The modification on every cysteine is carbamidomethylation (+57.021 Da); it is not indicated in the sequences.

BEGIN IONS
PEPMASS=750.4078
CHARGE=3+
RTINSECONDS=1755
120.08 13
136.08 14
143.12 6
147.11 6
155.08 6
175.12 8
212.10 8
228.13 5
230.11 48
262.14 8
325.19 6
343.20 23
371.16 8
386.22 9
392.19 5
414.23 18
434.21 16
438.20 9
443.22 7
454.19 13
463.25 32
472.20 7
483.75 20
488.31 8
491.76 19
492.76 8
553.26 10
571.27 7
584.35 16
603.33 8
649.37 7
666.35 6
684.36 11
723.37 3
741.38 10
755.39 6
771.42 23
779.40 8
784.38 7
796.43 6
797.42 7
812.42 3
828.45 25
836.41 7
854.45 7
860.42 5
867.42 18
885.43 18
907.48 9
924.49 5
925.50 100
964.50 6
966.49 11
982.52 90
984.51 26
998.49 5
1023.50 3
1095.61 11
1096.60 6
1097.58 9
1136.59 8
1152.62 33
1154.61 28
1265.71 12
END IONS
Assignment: TQIAPGSQ(+0.98)TVLGIGPGPADLIDK (99%)
Modifications: deamidation on Q8
Precursor error: +2.9 ppm
Matched intensity: 73%
Bond coverage: 16 of 22
Protein match: Peptidyl-tRNA hydrolase 2, mitochondrial (PTRH2, Q9Y3E5)
Location: 149-171
Taxon: Homo sapiens
Neutral mass: 2248.202 Da
Residues the ladder does not order: T1-Q2, P5-Q8, P17-A18
Ions assigned: y1 at 147.11 | PG internal at 155.08 | b2-H2O at 212.10 | GIG internal at 228.13 | b2 at 230.11 | y2 at 262.14 | b3-H2O at 325.19 | b3 at 343.20 | PGSQ(+0.98) internal at 371.16 | y7++ at 386.22 | b4 at 414.23 | PGPAD internal at 438.20 | y9++ at 463.25 | PGSQ(+0.98)T internal at 472.20 | y4 at 488.31 | y10++ at 491.76 | PGSQ(+0.98)TV internal at 571.27 | y5 at 603.33 | y7 at 771.42 | b8 at 784.38 | y8 at 828.45 | b9-H2O at 867.42 | b9 at 885.43 | y9-H2O at 907.48 | y9 at 925.50 | y10-H2O at 964.50 | b10-H2O at 966.49 | y10 at 982.52 | b10 at 984.51 | y11 at 1095.61 | b11 at 1097.58 | b12-H2O at 1136.59 | y12 at 1152.62 | b12 at 1154.61 | y13 at 1265.71

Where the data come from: Source organism: Homo sapiens. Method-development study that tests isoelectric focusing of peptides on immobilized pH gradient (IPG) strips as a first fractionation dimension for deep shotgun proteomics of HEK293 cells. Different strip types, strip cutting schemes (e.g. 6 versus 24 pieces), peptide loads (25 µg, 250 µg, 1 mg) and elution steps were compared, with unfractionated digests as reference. Conditions of this sample: run type: fraction series; strain: HEK293; material: cells; fraction: 08. The digesting enzyme was trypsin. The spectra were recorded with HCD fragmentation.